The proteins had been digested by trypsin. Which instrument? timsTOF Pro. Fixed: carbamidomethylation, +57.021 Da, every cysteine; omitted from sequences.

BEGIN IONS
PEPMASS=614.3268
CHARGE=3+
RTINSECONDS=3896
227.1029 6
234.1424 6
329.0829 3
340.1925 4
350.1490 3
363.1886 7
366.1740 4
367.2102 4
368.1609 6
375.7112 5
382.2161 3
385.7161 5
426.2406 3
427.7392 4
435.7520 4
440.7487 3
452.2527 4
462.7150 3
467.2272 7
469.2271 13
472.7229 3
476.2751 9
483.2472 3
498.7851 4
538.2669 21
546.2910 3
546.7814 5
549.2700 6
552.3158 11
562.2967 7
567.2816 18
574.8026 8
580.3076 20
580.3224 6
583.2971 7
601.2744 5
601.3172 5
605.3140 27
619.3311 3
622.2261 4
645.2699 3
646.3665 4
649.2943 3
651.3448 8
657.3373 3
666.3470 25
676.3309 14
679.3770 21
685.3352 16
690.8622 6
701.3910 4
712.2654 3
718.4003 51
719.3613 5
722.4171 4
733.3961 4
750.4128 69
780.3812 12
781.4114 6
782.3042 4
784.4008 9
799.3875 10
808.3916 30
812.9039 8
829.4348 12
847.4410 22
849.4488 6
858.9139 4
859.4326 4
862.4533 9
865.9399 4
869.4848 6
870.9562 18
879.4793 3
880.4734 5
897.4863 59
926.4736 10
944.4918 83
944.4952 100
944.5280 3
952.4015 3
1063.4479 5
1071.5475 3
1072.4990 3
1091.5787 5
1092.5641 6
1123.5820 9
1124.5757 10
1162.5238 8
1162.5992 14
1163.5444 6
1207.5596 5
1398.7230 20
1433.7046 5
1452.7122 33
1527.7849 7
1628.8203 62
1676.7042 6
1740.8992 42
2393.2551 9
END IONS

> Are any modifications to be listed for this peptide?
No, nothing to report.

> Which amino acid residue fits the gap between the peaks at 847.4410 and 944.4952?
That is a gap of 97.0542, so it matches proline (P) (residue mass 97.0528).

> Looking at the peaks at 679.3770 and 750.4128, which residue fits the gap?
Observed difference: 71.0358. Matching residue: alanine (A). Residue mass: 71.0371.

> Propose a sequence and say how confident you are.
VLTEHVAFPELEISEK (almost certain, 99%)

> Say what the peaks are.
[(227.10, "int(PE)"), (340.19, "b6^2"), (363.19, "y3"), (375.71, "b7^2"), (467.23, "int(TEHV)"), (469.23, "int(PELE)"), (476.28, "y4"), (546.29, "y9^2"), (552.32, "a5"), (562.30, "b10^2"), (580.31, "b5"), (605.31, "y5"), (679.38, "b6"), (690.86, "y12-H2O^2"), (718.40, "y6"), (722.42, "a7"), (750.41, "b7"), (829.43, "y7-H2O"), (847.44, "y7"), (862.45, "y15-H2O^2"), (869.48, "a8"), (879.48, "b8-H2O"), (897.49, "b8"), (926.47, "y8-H2O"), (944.50, "y8"), (1091.58, "y9"), (1123.58, "b10"), (1124.58, "b10 iso1"), (1162.60, "y10"), (1398.72, "y12"), (1527.78, "y13"), (1628.82, "y14")]

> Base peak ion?
At m/z 944.4952: y8, corresponding to the last 8 residues (PELEISEK), charge 1+.

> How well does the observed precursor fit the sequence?
The computed m/z is 614.3279; the error is therefore -1.8 ppm.